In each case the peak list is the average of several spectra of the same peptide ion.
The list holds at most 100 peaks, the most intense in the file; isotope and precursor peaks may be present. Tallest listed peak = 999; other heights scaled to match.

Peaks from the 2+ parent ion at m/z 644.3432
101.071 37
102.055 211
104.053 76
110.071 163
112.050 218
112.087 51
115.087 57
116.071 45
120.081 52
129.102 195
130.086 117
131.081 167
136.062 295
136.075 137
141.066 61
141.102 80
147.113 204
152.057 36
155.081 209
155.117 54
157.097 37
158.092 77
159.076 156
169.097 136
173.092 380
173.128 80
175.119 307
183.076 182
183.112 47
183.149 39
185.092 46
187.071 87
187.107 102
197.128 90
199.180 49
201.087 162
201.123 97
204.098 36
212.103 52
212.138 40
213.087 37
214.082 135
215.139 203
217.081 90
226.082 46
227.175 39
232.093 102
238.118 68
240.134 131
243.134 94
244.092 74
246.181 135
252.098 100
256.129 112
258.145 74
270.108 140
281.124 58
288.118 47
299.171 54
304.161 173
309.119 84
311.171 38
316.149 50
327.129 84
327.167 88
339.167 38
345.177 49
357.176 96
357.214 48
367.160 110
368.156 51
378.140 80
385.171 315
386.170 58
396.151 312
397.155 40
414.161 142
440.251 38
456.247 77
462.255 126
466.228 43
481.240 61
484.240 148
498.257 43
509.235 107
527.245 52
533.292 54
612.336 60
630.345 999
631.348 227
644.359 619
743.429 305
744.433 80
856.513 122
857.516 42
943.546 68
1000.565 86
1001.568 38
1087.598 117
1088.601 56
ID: EASGSLLPASEVK (very strong)
Formula: C55H94N14O21; Calculated monoisotopic mass: 1286.6718 Da; Share of listed intensity explained: 48%; Backbone bonds with an ion: 10 of 12; Source protein: Cytochrome c-type protein TorC (torC, P33226); Species: Escherichia coli; Residues the ladder does not order: E1-A2, S10-E11
Ions assigned:
147.113 y1
246.181 y2
462.255 y4
533.292 y5
630.345 y6
743.429 y7
856.513 y8
943.546 y9
1000.565 y10
1087.598 y11
201.087 b2
288.118 b3
129.102 y1-H2O
130.086 y1-NH3
357.214 y3-H2O
612.336 y6-H2O
183.076 b2-H2O
270.108 b3-H2O
327.129 b4-H2O
414.161 b5-H2O
527.245 b6-H2O
102.055 a1
173.092 a2
214.082 SGS-H2O internal
232.093 SGS internal
238.118 PAS-H2O internal
240.134 GSL-H2O internal
256.129 PAS internal
258.145 GSL internal
316.149 SEV internal
345.177 SGSL internal
385.171 PASE internal
484.240 PASEV internal
386.170 PASE internal M+1
631.348 y6 M+1
744.433 y7 M+1
857.516 y8 M+1
1001.568 y10 M+1
1088.601 y11 M+1

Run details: Organism(s): Escherichia coli. Fragmentation: HCD.